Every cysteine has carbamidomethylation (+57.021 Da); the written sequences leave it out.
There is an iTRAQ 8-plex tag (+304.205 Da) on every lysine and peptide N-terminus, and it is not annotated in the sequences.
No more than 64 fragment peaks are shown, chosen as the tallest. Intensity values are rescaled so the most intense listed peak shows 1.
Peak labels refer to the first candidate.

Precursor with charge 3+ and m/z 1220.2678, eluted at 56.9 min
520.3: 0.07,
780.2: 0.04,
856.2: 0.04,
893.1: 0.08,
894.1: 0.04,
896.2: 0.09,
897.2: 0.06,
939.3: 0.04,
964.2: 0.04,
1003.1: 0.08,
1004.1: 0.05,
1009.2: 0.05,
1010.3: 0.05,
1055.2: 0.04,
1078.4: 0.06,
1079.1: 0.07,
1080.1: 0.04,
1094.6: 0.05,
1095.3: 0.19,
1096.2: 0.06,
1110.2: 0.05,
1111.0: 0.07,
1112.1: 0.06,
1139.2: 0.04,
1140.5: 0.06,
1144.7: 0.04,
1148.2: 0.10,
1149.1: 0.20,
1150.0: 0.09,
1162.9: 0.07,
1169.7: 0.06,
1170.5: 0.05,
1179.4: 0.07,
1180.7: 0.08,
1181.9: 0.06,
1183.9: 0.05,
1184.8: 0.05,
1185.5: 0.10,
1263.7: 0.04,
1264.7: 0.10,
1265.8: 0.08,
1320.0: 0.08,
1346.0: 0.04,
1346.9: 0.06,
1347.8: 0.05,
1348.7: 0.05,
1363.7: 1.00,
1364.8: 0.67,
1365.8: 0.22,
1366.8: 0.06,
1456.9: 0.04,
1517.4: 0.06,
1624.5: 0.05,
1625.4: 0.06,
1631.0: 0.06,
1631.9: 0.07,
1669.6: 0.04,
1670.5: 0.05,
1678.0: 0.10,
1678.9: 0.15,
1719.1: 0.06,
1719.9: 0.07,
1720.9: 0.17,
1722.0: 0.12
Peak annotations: b4 (780.2), y5 (1003.1), y5 M+1 (1004.1), b7 (1078.4), b18-H2O(2+) (1095.3), y17(2+) (1148.2), b9 (1264.7), b9 M+1 (1265.8), b10 (1363.7), b10 M+1 (1364.8)
Best candidate: M(ox)NTLLANGEVPGLFEGDEYATLM(diox)TQCK (30%)
Precursor neutral mass: 3657.782 Da

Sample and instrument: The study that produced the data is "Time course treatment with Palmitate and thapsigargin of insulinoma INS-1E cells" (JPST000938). organism=Rattus rattus. Conditions of this sample: material: INS-1E insulinoma cells; strain: INS-1E. The proteins had been digested by trypsin. Fragment spectra were generated by CID and measured on LTQ Orbitrap Velos. The fragment scans are low resolution (about ±0.5 m/z).